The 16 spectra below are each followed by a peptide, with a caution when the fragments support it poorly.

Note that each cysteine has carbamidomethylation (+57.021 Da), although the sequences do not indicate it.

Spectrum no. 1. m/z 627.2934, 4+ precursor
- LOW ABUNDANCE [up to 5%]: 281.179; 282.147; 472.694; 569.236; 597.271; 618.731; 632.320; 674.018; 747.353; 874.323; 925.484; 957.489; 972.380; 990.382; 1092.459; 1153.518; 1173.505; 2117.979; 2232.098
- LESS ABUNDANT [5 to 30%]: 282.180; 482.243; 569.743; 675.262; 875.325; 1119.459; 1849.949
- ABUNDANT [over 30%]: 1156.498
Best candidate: SATEST[Phospho]PGER[Label:13C(6)]GEEK[Label:2H(4)]PLDGQEHR[Label:13C(6)] [0.25]; alternatively S[Phospho]ATESTPGER[Label:13C(6)]GEEK[Label:2H(4)]PLDGQEHR[Label:13C(6)] [0.15]; alternatively SATES[Phospho]TPGER[Label:13C(6)]GEEK[Label:2H(4)]PLDGQEHR[Label:13C(6)] [0.10]; alternatively SAT[Phospho]ESTPGER[Label:13C(6)]GEEK[Label:2H(4)]PLDGQEHR[Label:13C(6)] [0.05]
Localization is not certain.
Peak annotations, assuming the first:
* 1849.949 = y16
* 957.489 = y8
* 747.353 = y6
* 925.484 = y16++
* 632.320 = y5
* 2117.979 = y18

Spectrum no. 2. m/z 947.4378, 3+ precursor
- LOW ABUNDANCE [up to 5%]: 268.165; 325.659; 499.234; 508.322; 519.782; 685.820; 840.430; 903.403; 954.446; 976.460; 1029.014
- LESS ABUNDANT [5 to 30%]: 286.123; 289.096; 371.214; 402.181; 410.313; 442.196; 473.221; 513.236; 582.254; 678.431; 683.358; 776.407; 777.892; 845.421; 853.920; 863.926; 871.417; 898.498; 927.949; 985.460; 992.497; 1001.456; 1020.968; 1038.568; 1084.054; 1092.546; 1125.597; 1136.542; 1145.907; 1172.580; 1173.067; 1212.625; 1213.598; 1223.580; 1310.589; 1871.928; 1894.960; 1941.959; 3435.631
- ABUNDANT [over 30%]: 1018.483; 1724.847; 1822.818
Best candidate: MGPICQLAFPGTGEASSGSTDAQS[Phospho]PK[Label:2H(4)]R[Label:13C(6)] [0.90]
Peak annotations:
* 1724.847 = y18-H3PO4
* 1822.818 = y18
* 1018.483 = b9
* 1871.928 = y19-H3PO4
* 871.417 = b8
* 1223.580 = y11
* 410.313 = y3
* 1038.568 = y10-H3PO4
* 286.123 = b3
* 1310.589 = y12
* 1172.580 = b11
* 1125.597 = y11-H3PO4
* 442.196 = int PGTGE
* 1136.542 = y10
* 985.460 = y19++
* 289.096 = int CQ
* 473.221 = int CQLA
* 402.181 = int ICQ
* 678.431 = y6-H3PO4
* 513.236 = int PGTGEA
* 1212.625 = y12-H3PO4
* 1092.546 = y22-H3PO4++
* 776.407 = y6
* 1020.968 = y20++
* 992.497 = y8
* 1001.456 = b9-NH3
* 683.358 = int PICQLA
* 976.460 = y19-H2O++
* 499.234 = int PICQ
* 519.782 = y10-H3PO4++
* 903.403 = y18-NH3++
* 268.165 = int GPI

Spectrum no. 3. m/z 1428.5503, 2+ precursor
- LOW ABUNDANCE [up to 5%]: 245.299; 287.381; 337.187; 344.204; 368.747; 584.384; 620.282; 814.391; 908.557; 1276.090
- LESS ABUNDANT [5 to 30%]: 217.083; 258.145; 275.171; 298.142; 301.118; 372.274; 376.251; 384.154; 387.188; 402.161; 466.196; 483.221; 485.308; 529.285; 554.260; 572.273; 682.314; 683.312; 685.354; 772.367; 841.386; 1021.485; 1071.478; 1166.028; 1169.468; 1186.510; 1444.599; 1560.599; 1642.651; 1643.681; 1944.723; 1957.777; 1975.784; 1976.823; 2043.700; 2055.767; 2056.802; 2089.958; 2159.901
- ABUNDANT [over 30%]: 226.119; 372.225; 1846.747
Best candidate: GQDTVAIEGFT[Phospho]DEEDTES[Phospho]GGEGQYR[Label:13C(6)] [0.95]
Peak annotations:
* 1071.478 = y10-H3PO4
* 1944.723 = y17-H3PO4
* 772.367 = y7
* 529.285 = y4
* 572.273 = b6
* 1186.510 = y11-H3PO4
* 387.188 = int DTVA
* 1444.599 = y13-H3PO4
* 554.260 = b6-H2O
* 1169.468 = y10
* 483.221 = b5-H2O
* 301.118 = b3
* 841.386 = y8-H3PO4
* 402.161 = b4
* 384.154 = b4-H2O
* 685.354 = b7
* 344.204 = y2
* 814.391 = b8

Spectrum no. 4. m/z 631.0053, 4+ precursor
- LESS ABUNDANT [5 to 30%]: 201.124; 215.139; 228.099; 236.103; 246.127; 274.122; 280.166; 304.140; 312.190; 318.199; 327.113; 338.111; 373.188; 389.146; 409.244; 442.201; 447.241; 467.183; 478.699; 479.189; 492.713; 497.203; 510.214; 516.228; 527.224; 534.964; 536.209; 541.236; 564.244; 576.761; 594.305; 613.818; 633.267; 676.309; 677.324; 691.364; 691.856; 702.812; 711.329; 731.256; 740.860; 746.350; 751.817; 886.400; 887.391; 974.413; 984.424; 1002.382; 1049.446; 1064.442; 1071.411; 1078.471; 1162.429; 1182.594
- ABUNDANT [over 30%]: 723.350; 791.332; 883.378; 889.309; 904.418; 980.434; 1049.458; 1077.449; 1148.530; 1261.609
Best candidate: SAS[Phospho]PHDVDLCLVS[Phospho]PCEFEHR[Label:13C(6)] [0.70]; alternatively S[Phospho]ASPHDVDLCLVS[Phospho]PCEFEHR[Label:13C(6)] [0.30]
Localization is not certain.
Peak annotations, assuming the first:
* 1148.530 = y9-H3PO4
* 1049.458 = y8-H3PO4
* 980.434 = y7
* 889.309 = b8
* 1261.609 = y10-H3PO4
* 723.350 = y5
* 791.332 = b8-H3PO4
* 904.418 = b9-H3PO4
* 883.378 = y6
* 594.305 = y4
* 318.199 = y2
* 246.127 = int LC-CO
* 711.329 = y11-H3PO4++
* 564.244 = int PHDVD
* 274.122 = int LC
* 1002.382 = b9
* 676.309 = b7-H3PO4
* 447.241 = y3
* 1064.442 = b10-H3PO4
* 677.324 = int PHDVDL
* 389.146 = int DLC
* 1162.429 = b10
* 228.099 = b3-H3PO4
* 338.111 = b6++
* 442.201 = y6++
* 373.188 = int CLV

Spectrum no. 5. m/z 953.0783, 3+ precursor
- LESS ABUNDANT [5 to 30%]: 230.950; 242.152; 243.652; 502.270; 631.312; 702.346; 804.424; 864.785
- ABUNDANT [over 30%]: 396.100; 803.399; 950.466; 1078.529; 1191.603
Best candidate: S[Phospho]PMMPENAENEGDALLQFTAEFSSR[Label:13C(6)] [0.90]
Peak annotations:
* 1078.529 = y9
* 950.466 = y8
* 1191.603 = y10
* 803.399 = y7
* 396.100 = b3
* 702.346 = y6
* 631.312 = y5
* 502.270 = y4

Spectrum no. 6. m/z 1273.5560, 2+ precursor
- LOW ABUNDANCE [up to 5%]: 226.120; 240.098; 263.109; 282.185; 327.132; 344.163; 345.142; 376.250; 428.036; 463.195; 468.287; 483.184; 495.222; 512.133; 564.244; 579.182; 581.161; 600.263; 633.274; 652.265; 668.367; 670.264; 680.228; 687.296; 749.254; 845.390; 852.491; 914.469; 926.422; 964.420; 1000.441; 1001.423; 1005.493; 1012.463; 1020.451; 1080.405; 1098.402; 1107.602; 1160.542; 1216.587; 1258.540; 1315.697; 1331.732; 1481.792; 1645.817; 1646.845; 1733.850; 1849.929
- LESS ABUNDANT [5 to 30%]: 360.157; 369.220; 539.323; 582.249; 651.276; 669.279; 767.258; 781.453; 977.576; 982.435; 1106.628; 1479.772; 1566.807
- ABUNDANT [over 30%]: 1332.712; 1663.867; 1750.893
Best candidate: S[Phospho]TSSS[Phospho]SVSPSFPEEPVLEAVSTR[Label:13C(6)] [0.35]; alternatively STSS[Phospho]S[Phospho]SVSPSFPEEPVLEAVSTR[Label:13C(6)] [0.15]; alternatively STS[Phospho]SS[Phospho]SVSPSFPEEPVLEAVSTR[Label:13C(6)] [0.15]; alternatively ST[Phospho]SSS[Phospho]SVSPSFPEEPVLEAVSTR[Label:13C(6)] [0.10]
Localization is not certain.
Peak annotations, assuming the first:
* 1332.712 = y12
* 1663.867 = y15
* 1750.893 = y16
* 977.576 = y9
* 1479.772 = y13
* 369.220 = y3
* 1566.807 = y14
* 781.453 = y7
* 1106.628 = y10
* 539.323 = y5
* 668.367 = y6
* 345.142 = b4-H3PO4
* 468.287 = y4
* 687.296 = int PSFPEE
* 1733.850 = y16-NH3
* 1646.845 = y15-NH3
* 1315.697 = y12-NH3
* 512.133 = b5-H3PO4
* 282.185 = y2

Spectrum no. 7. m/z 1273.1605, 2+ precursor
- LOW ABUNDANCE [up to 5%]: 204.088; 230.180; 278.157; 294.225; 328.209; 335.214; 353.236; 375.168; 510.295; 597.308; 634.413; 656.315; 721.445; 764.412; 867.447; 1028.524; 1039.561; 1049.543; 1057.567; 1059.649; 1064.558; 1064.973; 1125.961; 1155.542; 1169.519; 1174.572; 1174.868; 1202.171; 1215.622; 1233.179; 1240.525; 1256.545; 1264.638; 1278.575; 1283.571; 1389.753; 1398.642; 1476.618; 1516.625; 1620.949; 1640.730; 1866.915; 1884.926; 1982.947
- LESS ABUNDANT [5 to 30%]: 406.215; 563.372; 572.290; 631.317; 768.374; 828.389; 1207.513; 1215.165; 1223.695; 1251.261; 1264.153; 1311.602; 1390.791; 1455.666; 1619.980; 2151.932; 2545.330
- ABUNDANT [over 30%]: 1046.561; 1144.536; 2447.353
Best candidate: T[Phospho]GQAGSLSGSPK[Label:2H(4)]PFSPQLSAPITTK[Label:2H(4)] [0.45]; alternatively TGQAGSLSGS[Phospho]PK[Label:2H(4)]PFSPQLSAPITTK[Label:2H(4)] [0.30]; alternatively TGQAGSLS[Phospho]GSPK[Label:2H(4)]PFSPQLSAPITTK[Label:2H(4)] [0.05]; alternatively TGQAGS[Phospho]LSGSPK[Label:2H(4)]PFSPQLSAPITTK[Label:2H(4)] [0.05]
Localization is not certain.
Peak annotations, assuming the first:
* 2545.330 = precursor
* 563.372 = y5
* 1390.791 = y13
* 828.389 = b10-H3PO4
* 1619.980 = y15
* 1264.153 = precursor-H2O++
* 1057.567 = b12-H3PO4
* 1059.649 = y10
* 1264.638 = precursor-NH3++
* 634.413 = y6
* 1982.947 = b20
* 353.236 = y3
* 721.445 = y7
* 597.308 = b7-H3PO4
* 1155.542 = b12

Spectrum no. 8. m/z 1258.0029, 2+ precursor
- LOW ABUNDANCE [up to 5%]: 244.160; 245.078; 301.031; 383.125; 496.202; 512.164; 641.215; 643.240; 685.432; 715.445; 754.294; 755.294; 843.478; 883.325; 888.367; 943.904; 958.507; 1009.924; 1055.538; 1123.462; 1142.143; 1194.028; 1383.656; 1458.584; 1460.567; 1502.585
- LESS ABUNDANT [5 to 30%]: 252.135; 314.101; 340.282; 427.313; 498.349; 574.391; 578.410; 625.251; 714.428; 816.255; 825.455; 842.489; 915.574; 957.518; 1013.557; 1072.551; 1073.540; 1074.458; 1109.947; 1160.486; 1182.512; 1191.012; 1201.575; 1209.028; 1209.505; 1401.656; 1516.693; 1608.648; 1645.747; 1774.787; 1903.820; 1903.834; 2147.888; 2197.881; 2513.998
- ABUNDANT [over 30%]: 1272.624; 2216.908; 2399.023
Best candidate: LSS[Phospho]EDEEEDEAEDDQSEASGK[Label:2H(4)]K[Label:2H(4)] [0.65]; alternatively LS[Phospho]SEDEEEDEAEDDQSEASGK[Label:2H(4)]K[Label:2H(4)] [0.30]
Localization is not certain.
Peak annotations, assuming the first:
* 2216.908 = y20-H3PO4
* 1272.624 = y12
* 1516.693 = y14
* 1201.575 = y11
* 1401.656 = y13
* 1209.028 = precursor-H3PO4++
* 1072.551 = y10
* 1645.747 = y15
* 842.489 = y8
* 2147.888 = y19
* 957.518 = y9
* 427.313 = y4
* 1074.458 = y19++
* 1903.820 = y17
* 714.428 = y7
* 1774.787 = y16
* 498.349 = y5
* 340.282 = y3
* 825.455 = y8-NH3
* 1383.656 = y13-H2O
* 1009.924 = y18++
* 943.904 = y17-NH3++
* 245.078 = int ED

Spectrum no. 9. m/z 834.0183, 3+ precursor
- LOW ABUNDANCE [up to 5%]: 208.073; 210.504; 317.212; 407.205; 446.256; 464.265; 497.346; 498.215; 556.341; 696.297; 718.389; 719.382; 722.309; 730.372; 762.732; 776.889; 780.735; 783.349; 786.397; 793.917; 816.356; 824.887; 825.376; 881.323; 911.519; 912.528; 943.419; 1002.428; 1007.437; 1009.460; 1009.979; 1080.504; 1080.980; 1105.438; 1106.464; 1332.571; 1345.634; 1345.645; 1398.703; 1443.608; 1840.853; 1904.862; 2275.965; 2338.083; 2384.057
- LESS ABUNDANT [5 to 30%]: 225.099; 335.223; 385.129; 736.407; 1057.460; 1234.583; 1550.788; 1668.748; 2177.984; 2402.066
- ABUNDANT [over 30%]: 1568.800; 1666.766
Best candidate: SHCLSEGATNPQISHSNS[Phospho]M[Oxidation]QGR[Label:13C(6)] [0.45]; alternatively SHCLSEGATNPQISHS[Phospho]NSM[Oxidation]QGR[Label:13C(6)] [0.40]
Localization is not certain.
Peak annotations, assuming the first:
* 225.099 = b2
* 385.129 = b3
* 2177.984 = y20-H3PO4
* 1007.437 = y9-H3PO4
* 1904.862 = y18-H3PO4
* 2275.965 = y20
* 1345.634 = y12-H3PO4
* 498.215 = b4
* 783.349 = y7-H3PO4
* 722.309 = y12++
* 1105.438 = y9
* 1443.608 = y12
* 1009.460 = y19-H3PO4++
* 881.323 = y7

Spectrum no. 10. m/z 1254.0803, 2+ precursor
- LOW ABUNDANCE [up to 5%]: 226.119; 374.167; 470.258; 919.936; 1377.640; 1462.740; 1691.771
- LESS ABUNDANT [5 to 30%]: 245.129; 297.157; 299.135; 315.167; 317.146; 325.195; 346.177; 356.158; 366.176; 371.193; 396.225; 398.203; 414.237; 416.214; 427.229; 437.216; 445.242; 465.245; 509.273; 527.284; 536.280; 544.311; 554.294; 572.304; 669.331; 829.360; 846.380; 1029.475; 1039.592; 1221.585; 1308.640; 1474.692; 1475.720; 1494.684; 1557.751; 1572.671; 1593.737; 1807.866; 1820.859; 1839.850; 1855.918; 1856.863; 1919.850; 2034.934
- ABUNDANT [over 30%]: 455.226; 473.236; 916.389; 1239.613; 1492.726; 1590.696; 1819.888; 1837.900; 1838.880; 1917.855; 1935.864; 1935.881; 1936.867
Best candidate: GVSASAVPFTPSS[Phospho]PLLSCSQEGSR[Label:13C(6)] [0.98]
Peak annotations:
* 1239.613 = y11
* 1837.900 = y17-H3PO4
* 1590.696 = y14
* 1936.867 = y17 isotope
* 916.389 = y8
* 455.226 = b6-H2O
* 1917.855 = y17-H2O
* 473.236 = b6
* 1935.864 = y17
* 1492.726 = y14-H3PO4
* 572.304 = b7
* 1029.475 = y9
* 554.294 = b7-H2O
* 297.157 = b4-H2O
* 346.177 = int PFT
* 1308.640 = y12-H3PO4
* 445.242 = a6
* 829.360 = y7
* 325.195 = y3
* 544.311 = a7
* 315.167 = b4
* 1572.671 = y14-H2O
* 2034.934 = y18
* 245.129 = int PF
* 669.331 = y6
* 846.380 = y15++
* 317.146 = int SASA
* 226.119 = b3-H2O

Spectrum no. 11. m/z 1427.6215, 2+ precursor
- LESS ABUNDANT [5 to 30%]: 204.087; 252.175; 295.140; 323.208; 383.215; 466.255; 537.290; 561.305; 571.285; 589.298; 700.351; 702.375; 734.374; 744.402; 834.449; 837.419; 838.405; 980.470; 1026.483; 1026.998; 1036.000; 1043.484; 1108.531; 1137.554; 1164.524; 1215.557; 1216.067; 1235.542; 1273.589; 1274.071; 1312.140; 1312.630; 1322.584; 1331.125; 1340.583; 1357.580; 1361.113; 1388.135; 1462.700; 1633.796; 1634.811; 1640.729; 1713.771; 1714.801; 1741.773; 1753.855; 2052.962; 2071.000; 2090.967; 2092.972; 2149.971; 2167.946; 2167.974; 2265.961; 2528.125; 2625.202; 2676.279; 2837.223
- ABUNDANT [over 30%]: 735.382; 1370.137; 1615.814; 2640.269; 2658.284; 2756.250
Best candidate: LPNTYPNSSS[Phospho]PGPGGLGGSVHYAT[Phospho]MAR[Label:13C(6)] [0.75]; alternatively LPNTYPNS[Phospho]SSPGPGGLGGSVHYAT[Phospho]MAR[Label:13C(6)] [0.10]
Localization is not certain.
Peak annotations, assuming the first:
* 1615.814 = y17-H3PO4
* 2167.974 = y22-H3PO4
* 1043.484 = b10-H3PO4
* 571.285 = b5-H2O
* 561.305 = a5
* 589.298 = b5
* 1137.554 = y11-H3PO4
* 383.215 = y3
* 2265.961 = y22
* 1713.771 = y17
* 537.290 = y5-H3PO4
* 837.419 = y7-H3PO4
* 1235.542 = y11
* 466.255 = y4-H3PO4
* 700.351 = y6-H3PO4
* 252.175 = y2
* 1273.589 = y25-H3PO4++

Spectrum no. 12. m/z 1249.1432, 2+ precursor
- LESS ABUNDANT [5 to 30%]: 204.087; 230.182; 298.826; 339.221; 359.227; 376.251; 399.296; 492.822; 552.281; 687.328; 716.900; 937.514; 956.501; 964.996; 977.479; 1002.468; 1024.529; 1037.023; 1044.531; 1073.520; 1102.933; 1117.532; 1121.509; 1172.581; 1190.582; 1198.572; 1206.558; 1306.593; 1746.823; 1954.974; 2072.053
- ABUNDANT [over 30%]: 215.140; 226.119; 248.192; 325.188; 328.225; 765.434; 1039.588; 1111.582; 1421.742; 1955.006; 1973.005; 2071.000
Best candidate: TLLVPQVGTS[Phospho]PNVSSTAPESITSK[Label:2H(4)] [0.80]; alternatively TLLVPQVGT[Phospho]SPNVSSTAPESITSK[Label:2H(4)] [0.10]
Localization is not certain.
Peak annotations, assuming the first:
* 1421.742 = y14
* 2071.000 = y20
* 328.225 = b3
* 765.434 = y7
* 215.140 = b2
* 226.119 = int PQ
* 1111.582 = y11
* 325.188 = int VPQ
* 1973.005 = y20-H3PO4
* 339.221 = y3
* 1746.823 = y17
* 937.514 = y9

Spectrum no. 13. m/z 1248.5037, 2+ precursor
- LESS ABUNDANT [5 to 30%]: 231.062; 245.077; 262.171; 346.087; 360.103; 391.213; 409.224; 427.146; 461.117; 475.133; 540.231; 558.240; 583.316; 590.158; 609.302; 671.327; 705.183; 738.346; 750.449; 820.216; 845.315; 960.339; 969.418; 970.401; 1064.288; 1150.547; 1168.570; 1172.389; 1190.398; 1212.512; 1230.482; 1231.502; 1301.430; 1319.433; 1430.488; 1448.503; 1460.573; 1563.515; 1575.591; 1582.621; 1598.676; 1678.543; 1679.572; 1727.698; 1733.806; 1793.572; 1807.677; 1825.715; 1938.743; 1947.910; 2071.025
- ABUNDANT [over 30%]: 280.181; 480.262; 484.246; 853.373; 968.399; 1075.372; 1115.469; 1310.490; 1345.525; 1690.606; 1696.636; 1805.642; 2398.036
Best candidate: EEDALLENGSQSNES[Phospho]DDVSTDR[Label:13C(6)] [0.85]
Peak annotations:
* 484.246 = y4
* 1696.636 = y15
* 1310.490 = y11
* 1582.621 = y14
* 1212.512 = y11-H3PO4
* 558.240 = b5
* 427.146 = b4-H2O
* 1807.677 = y16-H2O
* 540.231 = b5-H2O
* 671.327 = b6
* 1825.715 = y16
* 1598.676 = y15-H3PO4
* 583.316 = y5
* 1727.698 = y16-H3PO4
* 1938.743 = y17

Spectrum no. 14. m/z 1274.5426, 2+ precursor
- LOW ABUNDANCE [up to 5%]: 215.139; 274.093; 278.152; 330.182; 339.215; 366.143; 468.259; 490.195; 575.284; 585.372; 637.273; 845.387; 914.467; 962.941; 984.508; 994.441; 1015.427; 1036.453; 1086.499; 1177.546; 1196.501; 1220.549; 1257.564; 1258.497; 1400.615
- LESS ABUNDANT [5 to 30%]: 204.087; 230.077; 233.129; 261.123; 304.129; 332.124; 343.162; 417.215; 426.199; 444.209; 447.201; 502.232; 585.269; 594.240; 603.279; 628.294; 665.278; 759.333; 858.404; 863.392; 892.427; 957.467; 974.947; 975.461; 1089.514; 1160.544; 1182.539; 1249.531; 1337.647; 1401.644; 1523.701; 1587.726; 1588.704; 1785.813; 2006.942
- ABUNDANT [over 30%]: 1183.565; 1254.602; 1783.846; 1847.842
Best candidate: DS[Phospho]FIGTPYWM[Oxidation]APEVVMCETSK[Label:2H(4)] [0.60]; alternatively DSFIGT[Phospho]PYWM[Oxidation]APEVVMCETSK[Label:2H(4)] [0.40]
Localization is not certain.
Peak annotations, assuming the first:
* 1183.565 = y10
* 1847.842 = y15
* 1254.602 = y11
* 1783.846 = y15-CH4SO
* 332.124 = b3-H3PO4
* 1401.644 = y12
* 759.333 = y6
* 603.279 = b6-H3PO4
* 1587.726 = y13
* 858.404 = y7
* 1337.647 = y12-CH4SO
* 665.278 = int PYWM[Oxidation]A
* 594.240 = int PYWM[Oxidation]
* 628.294 = y5
* 502.232 = b5-H3PO4
* 974.947 = y16++
* 957.467 = y8
* 261.123 = int PY
* 863.392 = b8-H3PO4
* 233.129 = int PY-CO
* 447.201 = int PYW
* 1196.501 = b10-H3PO4
* 468.259 = y4
* 994.441 = y17-H2O++
* 339.215 = y3
* 1086.499 = y9

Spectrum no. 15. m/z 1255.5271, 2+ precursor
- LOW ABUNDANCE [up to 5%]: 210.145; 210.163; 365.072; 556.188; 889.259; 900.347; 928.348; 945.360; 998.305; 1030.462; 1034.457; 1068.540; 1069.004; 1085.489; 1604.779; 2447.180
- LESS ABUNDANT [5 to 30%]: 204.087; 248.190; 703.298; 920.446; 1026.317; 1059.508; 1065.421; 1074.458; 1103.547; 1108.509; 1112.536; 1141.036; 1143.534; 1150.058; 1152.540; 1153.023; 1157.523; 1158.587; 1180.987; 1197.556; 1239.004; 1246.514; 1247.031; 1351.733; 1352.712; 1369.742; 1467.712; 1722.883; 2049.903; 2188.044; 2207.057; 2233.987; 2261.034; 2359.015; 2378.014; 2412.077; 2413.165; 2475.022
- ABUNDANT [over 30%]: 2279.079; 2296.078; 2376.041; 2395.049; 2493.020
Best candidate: QESCS[Phospho]PHHPQVLAQQGSGSS[Phospho]PK[Label:2H(4)] [0.45]; alternatively QESCS[Phospho]PHHPQVLAQQGSGS[Phospho]SPK[Label:2H(4)] [0.15]; alternatively QESCS[Phospho]PHHPQVLAQQGS[Phospho]GSSPK[Label:2H(4)] [0.15]; alternatively QES[Phospho]CSPHHPQVLAQQGSGSS[Phospho]PK[Label:2H(4)] [0.10]
Localization is not certain.
Peak annotations, assuming the first:
* 1467.712 = y14
* 1247.031 = precursor-NH3++
* 1369.742 = y14-H3PO4
* 1026.317 = b8-NH3
* 248.190 = y2
* 703.298 = y7
* 1246.514 = precursor-H2O++
* 1143.534 = y11
* 1074.458 = y19-H2O++
* 1604.779 = y15
* 1030.462 = y10
* 1034.457 = y19-H3PO4++
* 889.259 = b7-NH3
* 945.360 = b8-H3PO4

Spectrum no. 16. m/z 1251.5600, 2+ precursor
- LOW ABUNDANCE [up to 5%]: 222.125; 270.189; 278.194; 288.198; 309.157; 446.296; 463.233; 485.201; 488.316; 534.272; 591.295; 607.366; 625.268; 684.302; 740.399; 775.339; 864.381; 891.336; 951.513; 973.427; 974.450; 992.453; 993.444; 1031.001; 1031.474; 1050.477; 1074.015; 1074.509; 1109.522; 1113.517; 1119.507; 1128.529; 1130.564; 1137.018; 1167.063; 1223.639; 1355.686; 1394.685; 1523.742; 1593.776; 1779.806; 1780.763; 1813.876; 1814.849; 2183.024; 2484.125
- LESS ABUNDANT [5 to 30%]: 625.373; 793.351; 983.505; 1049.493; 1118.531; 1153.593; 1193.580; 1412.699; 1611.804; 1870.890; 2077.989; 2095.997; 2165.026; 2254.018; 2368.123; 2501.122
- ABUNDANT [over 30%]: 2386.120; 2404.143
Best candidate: APAS[Phospho]PGAGSDAQGPQFGWDHSLHK[Label:2H(4)] [0.99]
Peak annotations:
* 2095.997 = y20
* 1611.804 = y14
* 2077.989 = y20-H2O
* 2165.026 = y21-H3PO4
* 1412.699 = y12
* 625.373 = y5
* 983.505 = y8
* 1870.890 = y17
* 2254.018 = b23-H3PO4
* 793.351 = b10-H3PO4
* 1118.531 = y22-H3PO4++
* 1355.686 = y11
* 309.157 = b4-H3PO4
* 1523.742 = y13-NH3
* 288.198 = y2
* 534.272 = b7-H3PO4
* 992.453 = b12-H3PO4
* 1593.776 = y14-H2O
* 488.316 = y4
* 1130.564 = y9
* 891.336 = b10
* 1394.685 = y12-H2O
* 463.233 = b6-H3PO4
* 270.189 = y2-H2O
* 1167.063 = y23-H3PO4++
* 740.399 = y6
* 607.366 = y5-H2O
* 1779.806 = b19-H3PO4
* 864.381 = b11-H3PO4
* 222.125 = b3-H2O
* 591.295 = b8-H3PO4
* 1813.876 = y16
* 485.201 = int PGAGSD

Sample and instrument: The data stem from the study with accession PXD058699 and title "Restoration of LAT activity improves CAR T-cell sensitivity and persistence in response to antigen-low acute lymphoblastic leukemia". The analysed material came from Homo sapiens. SDS/TCEP lysis, SP3 digestion with Lys-C/trypsin, TiO2 then Fe-NTA phosphopeptide enrichment, high-pH C18 fractionation into 12 concatenated fractions; SILAC (light/medium/heavy) analysed on Q Exactive HF-X. Protease used: trypsin. Note that the instrument was Q Exactive HF-X. Multiply charged fragments may be listed at their singly charged m/z, since the data were charge-deconvoluted.